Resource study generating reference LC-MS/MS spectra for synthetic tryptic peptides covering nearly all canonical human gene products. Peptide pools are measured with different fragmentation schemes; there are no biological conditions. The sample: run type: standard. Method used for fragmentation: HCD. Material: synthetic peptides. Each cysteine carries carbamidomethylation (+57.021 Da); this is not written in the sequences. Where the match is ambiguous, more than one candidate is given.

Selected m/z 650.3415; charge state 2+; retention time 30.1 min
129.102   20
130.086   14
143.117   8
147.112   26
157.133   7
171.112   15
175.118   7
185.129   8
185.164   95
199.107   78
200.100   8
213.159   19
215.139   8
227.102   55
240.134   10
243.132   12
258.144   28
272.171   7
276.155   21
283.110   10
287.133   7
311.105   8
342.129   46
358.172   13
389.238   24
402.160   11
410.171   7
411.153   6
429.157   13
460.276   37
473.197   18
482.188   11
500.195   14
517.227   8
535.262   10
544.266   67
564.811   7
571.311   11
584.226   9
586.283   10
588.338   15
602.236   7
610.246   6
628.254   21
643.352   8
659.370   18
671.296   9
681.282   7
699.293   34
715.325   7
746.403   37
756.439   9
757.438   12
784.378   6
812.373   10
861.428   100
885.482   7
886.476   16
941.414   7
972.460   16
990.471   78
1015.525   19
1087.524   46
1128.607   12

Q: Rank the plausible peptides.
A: VLPEDSAQALEK
Assignment confidence: almost certain, 99%

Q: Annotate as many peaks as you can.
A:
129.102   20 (y1-H2O)
130.086   14 (y1-NH3)
143.117   8 (none)
147.112   26 (y1)
157.133   7 (int(AL-CO))
171.112   15 (none)
175.118   7 (none)
185.129   8 (int(AL))
185.164   95 (a2)
199.107   78 (int(PE-CO))
200.100   8 (int(AQ))
213.159   19 (b2)
215.139   8 (int(LE-CO))
227.102   55 (int(PE))
240.134   10 (none)
243.132   12 (int(LE))
258.144   28 (y2-H2O)
272.171   7 (none)
276.155   21 (y2)
283.110   10 (none)
287.133   7 (int(SAQ))
311.105   8 (none)
342.129   46 (int(PED))
358.172   13 (int(SAQA))
389.238   24 (y3)
402.160   11 (int(DSAQ))
410.171   7 (none)
411.153   6 (none)
429.157   13 (int(PEDS))
460.276   37 (y4)
473.197   18 (none)
482.188   11 (none)
500.195   14 (int(PEDSA))
517.227   8 (none)
535.262   10 (y10-H2O^2)
544.266   67 (y10^2)
564.811   7 (none)
571.311   11 (y5-NH3)
584.226   9 (none)
586.283   10 (none)
588.338   15 (y5)
602.236   7 (none)
610.246   6 (none)
628.254   21 (int(PEDSAQ))
643.352   8 (none)
659.370   18 (y6)
671.296   9 (none)
681.282   7 (none)
699.293   34 (none)
715.325   7 (none)
746.403   37 (y7)
756.439   9 (none)
757.438   12 (none)
784.378   6 (none)
812.373   10 (none)
861.428   100 (y8)
885.482   7 (none)
886.476   16 (none)
941.414   7 (none)
972.460   16 (y9-H2O)
990.471   78 (y9)
1015.525   19 (none)
1087.524   46 (y10)
1128.607   12 (none)

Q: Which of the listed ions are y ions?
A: y1, y2, y3, y4, y5, y6, y7, y8, y9 and y10.

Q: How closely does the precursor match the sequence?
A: m/z (calc) = 650.3432; error = -2.6 ppm.